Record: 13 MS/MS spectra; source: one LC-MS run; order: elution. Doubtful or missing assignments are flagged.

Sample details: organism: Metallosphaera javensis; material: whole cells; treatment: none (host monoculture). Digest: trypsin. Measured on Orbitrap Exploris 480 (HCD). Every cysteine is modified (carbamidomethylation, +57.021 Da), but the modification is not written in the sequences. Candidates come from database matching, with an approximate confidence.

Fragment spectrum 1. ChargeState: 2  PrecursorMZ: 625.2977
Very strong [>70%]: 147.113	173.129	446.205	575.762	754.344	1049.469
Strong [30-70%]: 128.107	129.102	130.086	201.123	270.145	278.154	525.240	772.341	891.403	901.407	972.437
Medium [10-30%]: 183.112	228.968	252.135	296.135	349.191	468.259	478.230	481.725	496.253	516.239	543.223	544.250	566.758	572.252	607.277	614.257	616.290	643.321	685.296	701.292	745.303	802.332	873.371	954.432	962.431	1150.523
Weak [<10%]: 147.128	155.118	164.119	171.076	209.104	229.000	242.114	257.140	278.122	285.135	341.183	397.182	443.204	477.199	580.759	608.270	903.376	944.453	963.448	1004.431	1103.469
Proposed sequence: VTSAHFEEAMK (confident)
Peak labels: 129.102 [y1-H2O], 130.086 [y1-NH3], 147.113 [y1], 173.129 [a2], 183.112 [b2-H2O], 201.123 [b2], 209.104 [internal-AH], 257.140 [internal-HF-CO], 270.145 [b3-H2O], 278.122 [internal-SAH-H2O], 278.154 [y2], 285.135 [internal-HF], 296.135 [internal-SAH], 341.183 [b4-H2O], 349.191 [y3], 397.182 [internal-TSAH], 443.204 [internal-SAHF], 446.205 [y7(2+)], 468.259 [a5], 477.199 [internal-FEEA], 478.230 [y4], 481.725 [y8(2+)], 496.253 [b5], 516.239 [y9-H2O(2+)], 525.240 [y9(2+)], 543.223 [internal-HFEE], 566.758 [y10-H2O(2+)], 575.762 [y10(2+)], 607.277 [y5], 616.290 [prec-H2O(2+)], 643.321 [b6], 754.344 [y6], 891.403 [y7], 901.407 [b8], 944.453 [a9], 954.432 [b9-H2O], 962.431 [y8], 972.437 [b9], 1049.469 [y9], 1103.469 [b10], 1150.523 [y10]

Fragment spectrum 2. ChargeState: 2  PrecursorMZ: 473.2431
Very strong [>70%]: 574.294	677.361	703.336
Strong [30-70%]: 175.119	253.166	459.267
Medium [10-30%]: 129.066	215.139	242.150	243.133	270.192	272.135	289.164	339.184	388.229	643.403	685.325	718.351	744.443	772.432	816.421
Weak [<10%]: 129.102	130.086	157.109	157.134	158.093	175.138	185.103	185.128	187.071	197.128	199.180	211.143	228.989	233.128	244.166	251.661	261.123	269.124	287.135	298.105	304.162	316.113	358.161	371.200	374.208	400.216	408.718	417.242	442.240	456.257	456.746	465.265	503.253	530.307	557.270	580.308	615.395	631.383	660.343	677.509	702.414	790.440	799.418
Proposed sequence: GALEDAVNR at M+1 (confident)
Peak labels: 129.066 [b2], 157.109 [y1-H2O], 157.134 [internal-AL-CO], 158.093 [y1-NH3], 175.119 [y1], 185.128 [internal-AL], 187.071 [internal-DA], 215.139 [internal-LE-CO], 242.150 [b3], 243.133 [internal-LE], 272.135 [y2-NH3], 289.164 [y2], 298.105 [internal-EDA-H2O], 316.113 [internal-EDA], 358.161 [internal-LED], 388.229 [y3], 408.718 [y7(2+)], 442.240 [y4-NH3], 459.267 [y4], 557.270 [y5-NH3], 574.294 [y5], 685.325 [y6-H2O], 703.336 [y6], 816.421 [y7]

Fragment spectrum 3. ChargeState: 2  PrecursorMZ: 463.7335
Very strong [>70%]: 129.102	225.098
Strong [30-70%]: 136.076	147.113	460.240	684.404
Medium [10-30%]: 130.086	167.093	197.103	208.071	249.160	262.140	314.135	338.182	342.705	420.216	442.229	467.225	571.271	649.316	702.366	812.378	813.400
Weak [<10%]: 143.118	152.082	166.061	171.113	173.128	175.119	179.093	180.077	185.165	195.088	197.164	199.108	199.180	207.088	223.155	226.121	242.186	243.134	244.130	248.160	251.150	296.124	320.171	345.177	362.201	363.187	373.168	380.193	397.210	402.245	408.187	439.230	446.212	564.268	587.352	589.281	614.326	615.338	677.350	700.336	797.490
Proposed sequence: SHLEPTDK (confident)
Peak labels: 129.102 [y1-H2O], 130.086 [y1-NH3], 147.113 [y1], 171.113 [internal-PT-CO], 197.103 [a2], 199.108 [internal-PT], 207.088 [b2-H2O], 223.155 [internal-HL-CO], 225.098 [b2], 243.134 [internal-LE], 244.130 [y2-H2O], 251.150 [internal-HL], 262.140 [y2], 296.124 [internal-PTD-H2O], 314.135 [internal-PTD], 320.171 [b3-H2O], 338.182 [b3], 345.177 [y3-H2O], 363.187 [y3], 380.193 [internal-HLE], 420.216 [y7(2+)], 439.230 [a4], 442.229 [y4-H2O], 460.240 [y4], 467.225 [b4], 571.271 [y5-H2O], 589.281 [y5], 702.366 [y6]

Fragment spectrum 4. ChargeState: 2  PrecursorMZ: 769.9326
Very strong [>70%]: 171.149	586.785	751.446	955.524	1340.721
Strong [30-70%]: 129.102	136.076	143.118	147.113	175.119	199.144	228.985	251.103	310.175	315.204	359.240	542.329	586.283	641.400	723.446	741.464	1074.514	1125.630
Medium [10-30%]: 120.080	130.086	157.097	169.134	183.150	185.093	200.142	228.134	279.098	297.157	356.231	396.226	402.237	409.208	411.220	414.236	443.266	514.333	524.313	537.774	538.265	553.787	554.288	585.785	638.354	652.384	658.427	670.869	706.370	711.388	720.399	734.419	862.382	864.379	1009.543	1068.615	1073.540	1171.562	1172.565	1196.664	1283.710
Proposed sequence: VVGSAGIGFIK(me)GEYK (leaning) / VVGSAGIGFIKGE(me)YK (doubtful)
Peak labels, assuming the first: 120.080 [imm(F)], 129.102 [y1-H2O], 130.086 [y1-NH3], 136.076 [imm(Y)], 147.113 [y1], 157.097 [internal-VG], 171.149 [a2], 199.144 [b2], 200.142 [internal-K(me)G], 228.134 [internal-GIG], 310.175 [y2], 396.226 [b5-H2O], 414.236 [b5], 638.354 [y5], 670.869 [y13(2+)], 711.388 [y14-H2O(2+)], 720.399 [y14(2+)], 734.419 [y6-NH3], 751.446 [y6], 955.524 [y8], 1068.615 [y9], 1125.630 [y10], 1196.664 [y11], 1283.710 [y12], 1340.721 [y13]

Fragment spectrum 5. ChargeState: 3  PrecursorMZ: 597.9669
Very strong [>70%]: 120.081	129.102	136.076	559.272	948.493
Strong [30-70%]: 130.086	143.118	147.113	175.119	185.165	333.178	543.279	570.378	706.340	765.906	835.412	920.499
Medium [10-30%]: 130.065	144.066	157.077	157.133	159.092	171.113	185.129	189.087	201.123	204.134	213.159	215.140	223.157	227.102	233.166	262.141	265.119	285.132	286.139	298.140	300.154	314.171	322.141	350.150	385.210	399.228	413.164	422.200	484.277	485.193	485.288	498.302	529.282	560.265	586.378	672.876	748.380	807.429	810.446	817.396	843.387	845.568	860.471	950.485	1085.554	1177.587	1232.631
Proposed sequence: LREWYSIHFPEADK at M+1 (confident)
Peak labels: 120.081 [imm(F)], 129.102 [y1-H2O], 130.086 [y1-NH3], 136.076 [imm(Y)], 147.113 [y1], 159.092 [imm(W)], 201.123 [internal-SI], 227.102 [internal-PE], 262.141 [y2], 285.132 [internal-HF], 298.140 [internal-PEA], 333.178 [y3], 350.150 [internal-WY], 413.164 [internal-PEAD], 422.200 [y7(2+)], 543.279 [b8(2+)], 559.272 [y5], 706.340 [y6], 748.380 [b5], 817.396 [b6-H2O], 835.412 [b6], 920.499 [a7], 948.493 [b7], 1085.554 [b8], 1232.631 [b9]

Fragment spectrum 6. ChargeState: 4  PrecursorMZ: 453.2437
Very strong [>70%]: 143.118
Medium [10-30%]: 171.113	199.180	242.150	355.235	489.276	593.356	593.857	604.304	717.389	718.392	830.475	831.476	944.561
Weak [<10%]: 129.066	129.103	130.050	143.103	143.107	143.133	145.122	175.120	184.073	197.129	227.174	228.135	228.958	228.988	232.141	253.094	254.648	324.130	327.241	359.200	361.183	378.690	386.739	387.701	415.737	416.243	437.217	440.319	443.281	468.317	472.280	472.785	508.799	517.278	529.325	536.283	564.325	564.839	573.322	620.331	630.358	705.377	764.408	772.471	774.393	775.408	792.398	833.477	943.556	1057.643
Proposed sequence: ADHLVEEMLK(me)INVER (tentative)
Peak labels: 175.120 [y1], 324.130 [b3], 386.739 [y6(2+)], 437.217 [b4], 443.281 [y7(2+)], 508.799 [y8(2+)], 517.278 [y4], 536.283 [b5], 564.325 [y9-H2O(2+)], 573.322 [y9(2+)], 630.358 [y5], 772.471 [y6]

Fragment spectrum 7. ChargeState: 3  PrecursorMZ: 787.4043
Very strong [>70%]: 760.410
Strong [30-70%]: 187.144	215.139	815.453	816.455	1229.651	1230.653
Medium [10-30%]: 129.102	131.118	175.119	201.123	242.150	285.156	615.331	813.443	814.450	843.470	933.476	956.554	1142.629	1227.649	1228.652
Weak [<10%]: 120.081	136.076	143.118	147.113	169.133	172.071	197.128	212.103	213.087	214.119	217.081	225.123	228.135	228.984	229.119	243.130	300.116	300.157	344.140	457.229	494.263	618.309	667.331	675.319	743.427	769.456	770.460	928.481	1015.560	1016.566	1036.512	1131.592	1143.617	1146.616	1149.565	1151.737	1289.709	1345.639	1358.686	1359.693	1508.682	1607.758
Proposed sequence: IQIEGLVVTEETDPSKWNSSK (fairly confident)
Peak labels: 129.102 [y1-H2O], 147.113 [y1], 225.123 [b2-NH3], 242.150 [b2], 933.476 [y8], 1149.565 [y10], 1508.682 [y13], 1607.758 [y14]

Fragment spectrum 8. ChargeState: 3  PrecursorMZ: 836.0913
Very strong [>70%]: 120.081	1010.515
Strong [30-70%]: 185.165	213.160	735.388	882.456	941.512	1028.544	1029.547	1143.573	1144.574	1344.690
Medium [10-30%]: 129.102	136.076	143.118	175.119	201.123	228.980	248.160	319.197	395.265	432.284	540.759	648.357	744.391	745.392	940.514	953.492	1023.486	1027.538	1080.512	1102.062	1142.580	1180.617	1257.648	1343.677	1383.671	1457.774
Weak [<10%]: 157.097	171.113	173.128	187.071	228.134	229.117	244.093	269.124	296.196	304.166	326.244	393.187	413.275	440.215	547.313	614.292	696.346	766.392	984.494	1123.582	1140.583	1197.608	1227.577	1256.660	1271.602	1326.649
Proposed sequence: not identified

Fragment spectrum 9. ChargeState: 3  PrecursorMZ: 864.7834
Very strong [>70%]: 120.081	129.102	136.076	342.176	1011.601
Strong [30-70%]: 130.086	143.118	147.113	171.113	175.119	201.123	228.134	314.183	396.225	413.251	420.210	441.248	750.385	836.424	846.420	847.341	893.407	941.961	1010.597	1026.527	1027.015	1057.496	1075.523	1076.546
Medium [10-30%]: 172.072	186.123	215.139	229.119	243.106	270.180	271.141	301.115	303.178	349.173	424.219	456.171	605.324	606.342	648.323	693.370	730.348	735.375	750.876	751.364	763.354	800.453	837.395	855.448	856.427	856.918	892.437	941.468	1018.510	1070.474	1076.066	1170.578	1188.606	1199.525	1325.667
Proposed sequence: VAGNVVGIVAN(deam)NSAHLGAAIDIDASDK (tentative) / VAGNVVGIVANN(deam)SAHLGAAIDIDASDK (tentative)
Peak labels, assuming the first: 129.102 [y1-H2O], 130.086 [y1-NH3], 143.118 [a2], 147.113 [y1], 171.113 [b2], 228.134 [b3], 270.180 [internal-VGI], 271.141 [internal-GNV], 301.115 [internal-AN(deam)N], 314.183 [a4], 342.176 [b4], 349.173 [y3], 413.251 [a5], 420.210 [y4], 424.219 [b5-NH3], 441.248 [b5], 648.323 [y6], 763.354 [y7], 856.918 [y17(2+)], 892.437 [y18(2+)], 941.961 [y19(2+)], 1018.510 [y10], 1027.015 [y21(2+)], 1057.496 [y11-H2O], 1075.523 [y11], 1076.546 [y22(2+)], 1170.578 [y12-H2O], 1188.606 [y12], 1325.667 [y13]

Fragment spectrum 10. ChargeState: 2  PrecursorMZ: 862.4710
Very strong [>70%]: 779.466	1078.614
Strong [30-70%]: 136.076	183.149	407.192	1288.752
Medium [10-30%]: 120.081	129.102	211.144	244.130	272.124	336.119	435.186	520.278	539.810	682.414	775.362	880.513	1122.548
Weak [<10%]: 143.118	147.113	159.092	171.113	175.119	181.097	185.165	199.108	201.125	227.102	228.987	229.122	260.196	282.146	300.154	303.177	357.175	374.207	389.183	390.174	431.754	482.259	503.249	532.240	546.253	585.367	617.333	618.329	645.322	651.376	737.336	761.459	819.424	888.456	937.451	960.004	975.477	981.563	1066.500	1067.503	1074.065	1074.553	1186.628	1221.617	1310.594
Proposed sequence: YN(deam)GVPIPTTPPPLDLK at M+1 (fairly confident)
Peak labels: 129.102 [y1-H2O], 136.076 [imm(Y)], 147.113 [y1], 171.113 [internal-PT-CO], 181.097 [internal-PT-H2O], 183.149 [internal-PI-CO], 199.108 [internal-PT], 211.144 [internal-PI], 260.196 [y2], 272.124 [internal-N(deam)GV], 282.146 [internal-PTT-H2O], 300.154 [internal-PTT], 336.119 [b3], 407.192 [a4], 431.754 [y8-H2O(2+)], 435.186 [b4], 520.278 [internal-PPPLD], 532.240 [b5], 539.810 [y10(2+)], 617.333 [a6], 645.322 [b6], 682.414 [y6], 761.459 [y7-H2O], 779.466 [y7], 880.513 [y8], 981.563 [y9], 1078.614 [y10], 1288.752 [y12]

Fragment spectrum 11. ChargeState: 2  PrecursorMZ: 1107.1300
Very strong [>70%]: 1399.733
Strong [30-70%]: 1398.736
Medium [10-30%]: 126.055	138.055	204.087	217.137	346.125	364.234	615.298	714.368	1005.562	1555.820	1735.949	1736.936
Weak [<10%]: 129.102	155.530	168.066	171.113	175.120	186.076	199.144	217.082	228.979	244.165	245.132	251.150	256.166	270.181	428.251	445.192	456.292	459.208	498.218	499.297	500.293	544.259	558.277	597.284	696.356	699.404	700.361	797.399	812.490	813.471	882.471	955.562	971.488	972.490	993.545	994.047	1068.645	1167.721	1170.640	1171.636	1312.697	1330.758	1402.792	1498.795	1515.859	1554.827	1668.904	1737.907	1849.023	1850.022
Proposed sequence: LLHLGYNAYVLGETIVPAIR at M+1 (confident)
Peak labels: 175.120 [y1], 364.234 [b3], 456.292 [y4], 882.471 [b8], 955.562 [y9], 993.545 [y18(2+)], 994.047 [y18(2+) M+1], 1068.645 [y10], 1167.721 [y11], 1330.758 [y12], 1515.859 [y14], 1735.949 [y16], 1849.023 [y17], 1850.022 [y17 M+1]

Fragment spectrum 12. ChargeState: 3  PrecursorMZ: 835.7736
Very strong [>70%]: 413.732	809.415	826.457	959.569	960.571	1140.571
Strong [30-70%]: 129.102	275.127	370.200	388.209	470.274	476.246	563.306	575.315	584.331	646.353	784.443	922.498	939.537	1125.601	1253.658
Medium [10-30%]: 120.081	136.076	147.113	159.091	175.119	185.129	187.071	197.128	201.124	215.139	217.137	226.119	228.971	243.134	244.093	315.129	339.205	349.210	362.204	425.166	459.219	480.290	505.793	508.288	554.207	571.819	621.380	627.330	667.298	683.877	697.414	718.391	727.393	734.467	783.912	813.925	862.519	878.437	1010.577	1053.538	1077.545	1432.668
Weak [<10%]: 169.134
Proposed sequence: unknown

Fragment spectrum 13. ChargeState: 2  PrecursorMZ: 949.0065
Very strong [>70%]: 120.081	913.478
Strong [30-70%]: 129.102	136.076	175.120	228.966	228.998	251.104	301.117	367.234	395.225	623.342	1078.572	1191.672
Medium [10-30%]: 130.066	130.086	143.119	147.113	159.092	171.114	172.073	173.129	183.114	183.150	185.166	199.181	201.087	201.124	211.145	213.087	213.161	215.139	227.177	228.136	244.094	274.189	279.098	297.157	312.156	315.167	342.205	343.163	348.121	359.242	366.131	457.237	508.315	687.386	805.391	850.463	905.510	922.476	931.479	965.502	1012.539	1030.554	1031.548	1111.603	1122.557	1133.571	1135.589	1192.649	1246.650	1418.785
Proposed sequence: DYSLNLILDQVFESLK (fairly confident)
Peak labels: 120.081 [imm(F)], 129.102 [y1-H2O], 130.086 [y1-NH3], 136.076 [imm(Y)], 147.113 [y1], 251.104 [a2], 279.098 [b2], 297.157 [internal-SLN-H2O], 315.167 [internal-SLN], 342.205 [internal-ILD], 343.163 [internal-DQV], 348.121 [b3-H2O], 366.131 [b3], 623.342 [y5], 850.463 [y7], 965.502 [y8], 1078.572 [y9], 1191.672 [y10], 1418.785 [y12]